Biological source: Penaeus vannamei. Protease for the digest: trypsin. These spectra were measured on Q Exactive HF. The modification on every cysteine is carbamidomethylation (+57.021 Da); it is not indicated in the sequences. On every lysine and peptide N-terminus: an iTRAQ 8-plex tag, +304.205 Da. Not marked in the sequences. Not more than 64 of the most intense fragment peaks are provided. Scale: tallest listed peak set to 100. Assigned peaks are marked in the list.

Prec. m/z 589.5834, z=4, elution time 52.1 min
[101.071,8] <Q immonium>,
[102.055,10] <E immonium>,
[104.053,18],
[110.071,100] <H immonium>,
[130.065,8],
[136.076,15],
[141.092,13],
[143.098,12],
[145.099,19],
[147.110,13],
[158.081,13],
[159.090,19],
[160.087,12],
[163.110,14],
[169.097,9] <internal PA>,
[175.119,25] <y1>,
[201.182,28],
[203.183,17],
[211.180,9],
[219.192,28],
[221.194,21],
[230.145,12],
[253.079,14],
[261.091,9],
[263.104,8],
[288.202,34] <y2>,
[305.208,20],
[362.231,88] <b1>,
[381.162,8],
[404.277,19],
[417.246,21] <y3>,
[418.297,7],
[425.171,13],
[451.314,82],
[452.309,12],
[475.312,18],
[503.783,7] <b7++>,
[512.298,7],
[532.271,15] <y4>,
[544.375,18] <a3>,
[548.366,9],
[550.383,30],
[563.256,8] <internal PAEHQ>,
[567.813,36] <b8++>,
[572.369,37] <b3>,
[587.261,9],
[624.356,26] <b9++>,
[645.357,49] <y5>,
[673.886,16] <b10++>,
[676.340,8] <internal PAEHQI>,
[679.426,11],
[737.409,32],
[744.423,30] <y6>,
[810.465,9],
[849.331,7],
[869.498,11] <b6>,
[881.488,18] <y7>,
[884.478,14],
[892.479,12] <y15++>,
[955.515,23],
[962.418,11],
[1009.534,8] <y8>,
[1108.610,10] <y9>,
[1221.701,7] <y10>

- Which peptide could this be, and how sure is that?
  GPLPAEHQIVQHVLN(+0.98)EIR
P(correct): 99%

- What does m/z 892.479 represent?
  The ion at m/z 892.479 is y15++, corresponding to the last 15 residues (PAEHQIVQHVLNEIR), charge 2+.

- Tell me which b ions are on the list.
  b1, b3, b6, b7, b8, b9 and b10.

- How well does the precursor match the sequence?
  The calculated m/z is 589.5826, so the error is +1.3 ppm.